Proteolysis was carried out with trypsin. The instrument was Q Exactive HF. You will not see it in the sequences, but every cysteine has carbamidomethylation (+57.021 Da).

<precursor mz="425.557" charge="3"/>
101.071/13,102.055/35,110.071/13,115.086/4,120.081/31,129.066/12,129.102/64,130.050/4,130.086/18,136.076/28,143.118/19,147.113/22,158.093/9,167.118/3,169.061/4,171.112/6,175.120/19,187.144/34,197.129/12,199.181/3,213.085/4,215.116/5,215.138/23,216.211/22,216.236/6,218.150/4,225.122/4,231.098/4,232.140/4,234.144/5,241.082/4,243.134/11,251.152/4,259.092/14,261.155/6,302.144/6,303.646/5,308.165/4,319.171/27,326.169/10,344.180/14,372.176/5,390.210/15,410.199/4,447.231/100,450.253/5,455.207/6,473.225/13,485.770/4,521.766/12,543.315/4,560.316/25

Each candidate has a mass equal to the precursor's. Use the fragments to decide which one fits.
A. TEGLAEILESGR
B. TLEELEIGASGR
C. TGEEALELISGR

TLEELEIGASGR, listed as B. b and y ions matched: 4 for A, 9 for B and 3 for C.

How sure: 0.99
Interpreted peaks: 175.120 -> y1 | 232.140 -> y2 | 319.171 -> y3 | 390.210 -> y4 | 447.231 -> y5 | 560.316 -> y6 | 215.138 -> b2 | 344.180 -> b3 | 473.225 -> b4 | 158.093 -> y1-NH3 | 215.116 -> y2-NH3 | 302.144 -> y3-NH3 | 521.766 -> y10-H2O++ | 197.129 -> b2-H2O | 326.169 -> b3-H2O | 455.207 -> b4-H2O | 187.144 -> a2 | 101.071 -> int GA-CO | 129.066 -> int GA | 143.118 -> int IG-CO | 171.112 -> int IG | 225.122 -> int LE-H2O | 231.098 -> int EE-CO | 241.082 -> int EE-H2O | 243.134 -> int LE | 259.092 -> int EE | 372.176 -> int LEE | 102.055 -> E immonium